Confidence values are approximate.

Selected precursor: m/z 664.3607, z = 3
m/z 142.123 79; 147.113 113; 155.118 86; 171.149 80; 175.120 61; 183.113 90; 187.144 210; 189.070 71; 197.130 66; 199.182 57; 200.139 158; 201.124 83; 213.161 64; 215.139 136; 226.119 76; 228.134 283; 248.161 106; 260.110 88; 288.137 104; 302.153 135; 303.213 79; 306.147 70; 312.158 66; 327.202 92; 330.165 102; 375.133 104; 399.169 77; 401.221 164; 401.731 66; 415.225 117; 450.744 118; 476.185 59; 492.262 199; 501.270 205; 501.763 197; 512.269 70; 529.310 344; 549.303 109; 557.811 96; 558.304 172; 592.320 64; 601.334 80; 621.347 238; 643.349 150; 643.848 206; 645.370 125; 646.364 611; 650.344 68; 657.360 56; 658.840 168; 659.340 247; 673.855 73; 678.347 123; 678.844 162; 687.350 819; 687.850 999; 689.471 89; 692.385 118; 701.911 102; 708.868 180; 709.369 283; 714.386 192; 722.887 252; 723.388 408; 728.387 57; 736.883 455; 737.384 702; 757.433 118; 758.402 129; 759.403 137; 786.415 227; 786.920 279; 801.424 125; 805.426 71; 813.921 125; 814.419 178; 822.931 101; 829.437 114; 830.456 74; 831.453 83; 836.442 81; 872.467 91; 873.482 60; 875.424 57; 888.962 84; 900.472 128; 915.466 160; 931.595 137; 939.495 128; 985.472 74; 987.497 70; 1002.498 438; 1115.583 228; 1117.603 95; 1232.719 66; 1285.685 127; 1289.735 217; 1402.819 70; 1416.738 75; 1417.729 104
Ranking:
  ITDMQLGDSVEISKLITK (prob. 90%)
Mods: none | Error: -2.7 ppm | Bonds covered: 9 of 17 | Protein: Transcriptional repressor NF-X1 (Nfx1, B1AY10) | Protein positions: 914-931 | Protein's organism: Mus musculus | Observed mass: 1990.060 Da
Peak assignments:
m/z 147.113: y1
m/z 187.144: a2
m/z 197.130: b2-H2O
m/z 215.139: b2
m/z 248.161: y2
m/z 312.158: b3-H2O
m/z 330.165: b3
m/z 645.370: y12^2
m/z 701.911: y13^2
m/z 757.433: y14-NH3^2
m/z 831.453: y15^2
m/z 872.467: b16^2
m/z 888.962: y16^2
m/z 931.595: y8
m/z 939.495: y17^2
m/z 1232.719: y11
m/z 1289.735: y12
m/z 1402.819: y13
Probable co-eluting peptide: IRHVDAHATLSDGVVVQVMGLLSNSGQPERK/5 at m/z 663.55, with y2 303.213, y4 529.310, b5 621.347, b6 692.385, y6 714.386, y7 801.424, y8 915.466, y9 1002.498, y10 1115.583, y12 1285.685

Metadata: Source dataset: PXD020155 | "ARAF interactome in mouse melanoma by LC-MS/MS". The sample derives from Mus musculus. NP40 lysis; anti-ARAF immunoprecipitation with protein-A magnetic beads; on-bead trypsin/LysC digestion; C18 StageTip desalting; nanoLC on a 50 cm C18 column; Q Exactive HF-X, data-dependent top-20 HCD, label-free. Conditions of this sample: strain: NRAS-mutated mouse melanoma cells; material: cultured melanoma cells; medium: HAM F-12 with 10% fetal bovine serum; extract: anti-ARAF immunoprecipitation, on-bead tryptic digest. The peptides come from proteins digested with trypsin. Fragmentation by HCD; spectra measured on Q Exactive HF-X.